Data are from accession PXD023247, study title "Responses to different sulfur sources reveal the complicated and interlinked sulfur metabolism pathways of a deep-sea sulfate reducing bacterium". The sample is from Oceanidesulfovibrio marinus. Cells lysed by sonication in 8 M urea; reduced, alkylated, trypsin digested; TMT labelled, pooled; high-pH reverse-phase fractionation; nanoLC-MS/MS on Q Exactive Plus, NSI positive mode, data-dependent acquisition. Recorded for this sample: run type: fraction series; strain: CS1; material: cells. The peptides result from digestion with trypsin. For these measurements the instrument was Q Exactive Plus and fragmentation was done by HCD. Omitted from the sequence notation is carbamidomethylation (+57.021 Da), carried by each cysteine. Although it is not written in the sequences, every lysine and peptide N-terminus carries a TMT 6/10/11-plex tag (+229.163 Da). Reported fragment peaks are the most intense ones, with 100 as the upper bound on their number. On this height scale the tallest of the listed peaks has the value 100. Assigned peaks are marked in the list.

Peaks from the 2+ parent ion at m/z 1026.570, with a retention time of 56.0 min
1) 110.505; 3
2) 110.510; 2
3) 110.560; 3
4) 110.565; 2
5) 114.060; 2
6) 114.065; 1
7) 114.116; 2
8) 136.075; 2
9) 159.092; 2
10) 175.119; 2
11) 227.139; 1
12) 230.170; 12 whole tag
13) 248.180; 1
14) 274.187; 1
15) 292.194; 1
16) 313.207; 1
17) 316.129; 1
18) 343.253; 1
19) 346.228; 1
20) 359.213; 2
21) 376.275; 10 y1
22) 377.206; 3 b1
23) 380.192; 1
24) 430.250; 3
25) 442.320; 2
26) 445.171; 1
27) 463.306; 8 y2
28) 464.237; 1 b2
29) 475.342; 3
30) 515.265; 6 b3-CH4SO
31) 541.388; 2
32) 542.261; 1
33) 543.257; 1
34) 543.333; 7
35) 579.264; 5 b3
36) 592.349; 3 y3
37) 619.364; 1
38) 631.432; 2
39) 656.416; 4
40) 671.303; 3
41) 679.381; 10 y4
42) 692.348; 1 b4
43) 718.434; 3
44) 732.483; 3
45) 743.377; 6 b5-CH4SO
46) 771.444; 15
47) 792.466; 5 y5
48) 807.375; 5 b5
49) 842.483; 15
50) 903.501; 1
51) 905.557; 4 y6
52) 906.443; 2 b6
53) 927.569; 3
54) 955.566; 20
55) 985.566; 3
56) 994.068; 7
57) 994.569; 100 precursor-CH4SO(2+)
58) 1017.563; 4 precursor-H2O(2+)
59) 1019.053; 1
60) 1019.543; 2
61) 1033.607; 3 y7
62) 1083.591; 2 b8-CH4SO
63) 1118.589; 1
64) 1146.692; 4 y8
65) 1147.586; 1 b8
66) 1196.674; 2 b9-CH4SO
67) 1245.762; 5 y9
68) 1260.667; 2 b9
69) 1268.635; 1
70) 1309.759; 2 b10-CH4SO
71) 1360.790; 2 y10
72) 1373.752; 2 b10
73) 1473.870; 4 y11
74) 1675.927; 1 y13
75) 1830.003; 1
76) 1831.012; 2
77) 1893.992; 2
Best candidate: M(ox)SDLDVLQLISESK (99%)
PTMs: oxidation on M1
Molecular formula: C83[13C]8H156N18[15N]2O30S
Matched intensity: 60%
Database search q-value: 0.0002
Protein: TlpA family protein disulfide reductase (DQK91_07265, A0A6P1ZIT4)
Location: 98-111
Taxon: Oceanidesulfovibrio marinus